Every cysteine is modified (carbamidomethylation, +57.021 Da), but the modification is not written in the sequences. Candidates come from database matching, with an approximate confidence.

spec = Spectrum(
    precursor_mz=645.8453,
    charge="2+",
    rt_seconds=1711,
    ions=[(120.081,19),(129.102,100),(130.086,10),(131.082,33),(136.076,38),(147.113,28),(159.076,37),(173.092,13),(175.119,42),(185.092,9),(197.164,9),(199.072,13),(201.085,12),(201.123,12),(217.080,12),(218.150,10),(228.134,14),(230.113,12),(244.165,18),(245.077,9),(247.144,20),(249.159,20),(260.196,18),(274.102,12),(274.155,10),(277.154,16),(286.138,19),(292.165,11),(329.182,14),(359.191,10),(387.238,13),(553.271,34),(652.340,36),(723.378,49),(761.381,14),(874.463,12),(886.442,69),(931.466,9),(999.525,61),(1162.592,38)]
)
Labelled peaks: {"imm. Y": 136.076, "y1": 175.119, "int. AVG": 228.134, "int. YL-CO": 249.159, "b2-H2O": 274.155, "int. YL": 277.154, "b2": 292.165, "b3-H2O": 387.238, "y5": 553.271, "y6": 652.340, "y7": 723.378, "y8": 886.442, "y9": 999.525, "y10": 1162.592}
Proposed peptide: KYLYAVGGYTR 0.99
Formula: C61H91N15O16
Monoisotopic mass: 1289.6768 Da
Neutral mass: 1289.676 Da

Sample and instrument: Experimental condition: run type: standard. Fragmentation used: HCD. Source: synthetic peptides.